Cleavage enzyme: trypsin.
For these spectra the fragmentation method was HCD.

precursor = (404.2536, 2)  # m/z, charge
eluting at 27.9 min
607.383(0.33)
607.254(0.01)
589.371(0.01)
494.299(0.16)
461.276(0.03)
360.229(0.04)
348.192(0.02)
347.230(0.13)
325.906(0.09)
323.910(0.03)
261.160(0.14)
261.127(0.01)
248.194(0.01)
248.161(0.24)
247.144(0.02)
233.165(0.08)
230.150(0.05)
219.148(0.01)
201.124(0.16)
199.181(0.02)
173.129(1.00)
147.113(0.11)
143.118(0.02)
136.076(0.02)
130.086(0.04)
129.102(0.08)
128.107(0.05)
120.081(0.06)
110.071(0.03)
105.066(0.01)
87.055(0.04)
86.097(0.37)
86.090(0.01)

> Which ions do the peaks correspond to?
86.10 (L/I immonium); 120.08 (F immonium); 129.10 (y(1)-H2O); 130.09 (y(1)-NH3); 147.11 (y(1)); 173.13 (a(2)); 201.12 (b(2)); 219.15 (internal FV-CO); 230.15 (y(2)-H2O); 233.17 (internal IF-CO); 247.14 (internal FV); 248.16 (y(2)); 261.16 (internal IF); 347.23 (y(3)); 348.19 (internal FVT); 360.23 (internal IFV); 461.28 (b(4)); 494.30 (y(4)); 589.37 (y(5)-H2O); 607.38 (y(5))

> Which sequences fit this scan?
SIIFVTK (confidence 99%)